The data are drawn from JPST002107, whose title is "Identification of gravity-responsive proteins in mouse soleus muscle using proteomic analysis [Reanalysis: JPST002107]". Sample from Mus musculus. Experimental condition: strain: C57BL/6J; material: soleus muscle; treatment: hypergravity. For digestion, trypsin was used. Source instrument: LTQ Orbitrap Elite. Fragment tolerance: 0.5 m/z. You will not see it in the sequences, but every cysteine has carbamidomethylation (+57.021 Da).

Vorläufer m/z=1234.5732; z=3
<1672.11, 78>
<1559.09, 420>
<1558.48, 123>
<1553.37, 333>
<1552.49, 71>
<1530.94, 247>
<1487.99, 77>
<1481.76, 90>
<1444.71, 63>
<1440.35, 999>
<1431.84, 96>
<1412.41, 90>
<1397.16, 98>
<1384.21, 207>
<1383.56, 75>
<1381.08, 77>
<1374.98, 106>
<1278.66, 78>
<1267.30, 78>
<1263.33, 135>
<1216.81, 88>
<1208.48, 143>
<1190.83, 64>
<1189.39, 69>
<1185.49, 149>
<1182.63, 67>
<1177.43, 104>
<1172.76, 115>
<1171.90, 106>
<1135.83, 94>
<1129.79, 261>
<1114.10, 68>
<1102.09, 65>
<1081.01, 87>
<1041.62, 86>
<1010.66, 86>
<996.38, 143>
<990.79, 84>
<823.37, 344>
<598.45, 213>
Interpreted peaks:
598.45,y5
823.37,y7
1081.01,y20^2+
1129.79,y21^2+
1135.83,b26^2+
1177.43,b14
1263.33,y24^2+
1383.56,b30^2+
1397.16,y27^2+
1440.35,b31^2+
1444.71,b17
1481.76,y29^2+
1552.49,b33^2+
1559.09,y31^2+
Best match: TGDSGPAGPP(ox)GPP(ox)GP(ox)PGPP(ox)GPPSGGYDFSFLPQPPQEK
Conf.: very weak
Other candidates: TGDSGPAGPPGP(ox)P(ox)GPP(ox)GPP(ox)GPPSGGYDFSFLPQPPQEK, very weak
The site of the modification is ambiguous.
Observed mass: 3700.698 Da